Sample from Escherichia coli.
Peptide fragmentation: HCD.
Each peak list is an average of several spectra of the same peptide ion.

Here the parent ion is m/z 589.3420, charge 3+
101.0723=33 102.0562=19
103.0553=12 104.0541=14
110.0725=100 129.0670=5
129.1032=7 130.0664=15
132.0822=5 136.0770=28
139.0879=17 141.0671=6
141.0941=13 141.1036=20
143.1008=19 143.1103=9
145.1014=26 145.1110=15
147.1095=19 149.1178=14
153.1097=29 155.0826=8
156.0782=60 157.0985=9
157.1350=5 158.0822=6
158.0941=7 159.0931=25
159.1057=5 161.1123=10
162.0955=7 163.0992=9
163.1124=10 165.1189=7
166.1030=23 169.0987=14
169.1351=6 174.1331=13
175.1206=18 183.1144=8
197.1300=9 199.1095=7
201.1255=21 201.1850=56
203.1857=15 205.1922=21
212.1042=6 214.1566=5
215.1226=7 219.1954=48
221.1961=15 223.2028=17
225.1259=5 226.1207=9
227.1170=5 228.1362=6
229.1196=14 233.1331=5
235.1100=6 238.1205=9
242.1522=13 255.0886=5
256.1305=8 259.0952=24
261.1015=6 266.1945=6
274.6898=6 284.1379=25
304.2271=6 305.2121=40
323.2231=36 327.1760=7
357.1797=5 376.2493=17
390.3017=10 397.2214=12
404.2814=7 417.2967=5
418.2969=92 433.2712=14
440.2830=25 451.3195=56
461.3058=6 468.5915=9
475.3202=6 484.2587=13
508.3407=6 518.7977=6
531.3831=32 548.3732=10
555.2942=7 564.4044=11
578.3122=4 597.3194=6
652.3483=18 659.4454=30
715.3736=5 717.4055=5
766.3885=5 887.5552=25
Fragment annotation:
m/z 156.0782: y1 +H
m/z 227.1170: y2 +A
m/z 284.1379: y3 +G
m/z 397.2214: y4 +I
m/z 199.1095: y4++
m/z 484.2587: y5 +S
m/z 555.2942: y6 +A
m/z 652.3483: y7 +P
m/z 766.3885: y8 +N
m/z 418.2969: b1 +(itraq8)-I
m/z 531.3831: b2 +I
m/z 659.4454: b3 +Q
m/z 887.5552: b5 +ID
m/z 390.3017: a1
m/z 238.1205: internal PAS-H2O
m/z 242.1522: internal IGA
m/z 256.1305: internal PAS
m/z 357.1797: internal QID
m/z 101.0723: imm. Q
m/z 110.0725: imm. H
m/z 305.2121: cleaved tag
Peptide call: (itraq8)-IIQIDINPASIGAH, 99%
Calculated mass: 1765.0041 Da; Cleavages seen: 12 of 13